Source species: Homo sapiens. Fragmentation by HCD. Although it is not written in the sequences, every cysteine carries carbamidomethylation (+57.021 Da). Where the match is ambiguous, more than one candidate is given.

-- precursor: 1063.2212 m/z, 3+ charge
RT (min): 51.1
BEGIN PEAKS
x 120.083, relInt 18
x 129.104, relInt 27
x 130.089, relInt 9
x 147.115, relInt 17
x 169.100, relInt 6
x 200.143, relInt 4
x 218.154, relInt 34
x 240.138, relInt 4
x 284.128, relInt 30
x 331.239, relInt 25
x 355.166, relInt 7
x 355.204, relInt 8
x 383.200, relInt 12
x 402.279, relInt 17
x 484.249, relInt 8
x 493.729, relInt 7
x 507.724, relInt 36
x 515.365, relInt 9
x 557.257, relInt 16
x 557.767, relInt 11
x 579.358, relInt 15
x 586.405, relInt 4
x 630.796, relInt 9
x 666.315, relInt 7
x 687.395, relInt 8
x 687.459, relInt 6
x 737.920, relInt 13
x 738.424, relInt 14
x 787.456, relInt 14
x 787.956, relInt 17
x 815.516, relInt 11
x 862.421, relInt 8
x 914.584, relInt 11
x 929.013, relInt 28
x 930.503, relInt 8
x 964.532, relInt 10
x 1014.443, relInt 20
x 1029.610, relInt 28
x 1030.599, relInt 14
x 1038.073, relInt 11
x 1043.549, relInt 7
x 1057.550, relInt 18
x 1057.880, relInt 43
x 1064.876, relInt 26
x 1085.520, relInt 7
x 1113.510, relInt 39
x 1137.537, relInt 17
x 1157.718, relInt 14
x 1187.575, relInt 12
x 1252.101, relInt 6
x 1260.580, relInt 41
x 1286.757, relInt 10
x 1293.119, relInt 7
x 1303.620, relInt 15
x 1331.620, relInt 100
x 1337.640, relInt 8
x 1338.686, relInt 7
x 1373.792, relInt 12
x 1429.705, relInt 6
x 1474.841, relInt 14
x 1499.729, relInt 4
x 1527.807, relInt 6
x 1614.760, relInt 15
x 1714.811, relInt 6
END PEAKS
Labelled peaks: y1 at 147.12 | y2 at 218.15 | y3 at 331.24 | y4 at 402.28 | y5 at 515.37 | y6 at 586.41 | y8 at 815.52 | y9 at 914.58 | y10 at 1029.61 | y11 at 1157.72 | y11(2+) at 579.36 | y12 at 1286.76 | y13 at 1373.79 | y13(2+) at 687.40 | y14 at 1474.84 | y14(2+) at 737.92 | y15(2+) at 787.46 | y18(2+) at 929.01 | y19(2+) at 964.53 | y20(2+) at 1038.07 | y1-18 at 129.10 | y1-17 at 130.09 | y2-18 at 200.14 | int(APA) at 240.14 | int(PAD) at 284.13 | int(APAD) at 355.17 | int(PADV) at 383.20 | int(PADVT) at 484.25 | immonium F at 120.08 | y14(2+) isotope at 738.42 | y15(2+) isotope at 787.96
Best hit: QAKKLGNNCVFAPADVTSEKDVQTALALAK
Chance of being right: 90%
Other possibilities: none close
Modifications: only the fixed ones
Precursor error: -9.1 ppm
Matched intensity: 46%
Backbone bonds with an ion: 17 of 29
Source protein: 3-hydroxyacyl-CoA dehydrogenase type-2 (HSD17B10, Q99714)
Measured neutral mass: 3186.642 Da